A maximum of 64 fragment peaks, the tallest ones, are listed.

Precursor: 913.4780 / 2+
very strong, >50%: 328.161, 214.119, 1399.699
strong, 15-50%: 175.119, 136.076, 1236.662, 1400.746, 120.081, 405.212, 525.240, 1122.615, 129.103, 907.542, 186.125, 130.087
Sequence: VNNVYDVDNKTYLIR
Estimated probability: 0.90
Modified residues: none; Monoisotopic mass: 1824.9370 Da; Mass error: +2.4 ppm; Share of listed intensity explained: 74%; Backbone bonds with an ion: 6 of 14; Source protein: Ribosome quality control complex subunit NEMF (NEMF, O60524); Residues: 26-40; Species: Homo sapiens; Precursor neutral mass: 1824.941 Da
Peak labels: 136.076: imm Y, 175.119: y(1), 186.125: a(2), 214.119: b(2), 328.161: b(3), 907.542: y(7), 1236.662: y(10), 1399.699: y(11)

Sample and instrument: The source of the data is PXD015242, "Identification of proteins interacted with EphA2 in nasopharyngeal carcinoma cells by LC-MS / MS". This sample is of Homo sapiens origin. Conditions of this sample: strain: 5-8F nasopharyngeal carcinoma cell line; material: cell lysate; health: nasopharyngeal carcinoma; extract: anti-EphA2 co-immunoprecipitate, SDS-PAGE in-gel tryptic digest. The sample was digested using trypsin. For these measurements the instrument was Q Exactive and fragmentation was done by HCD.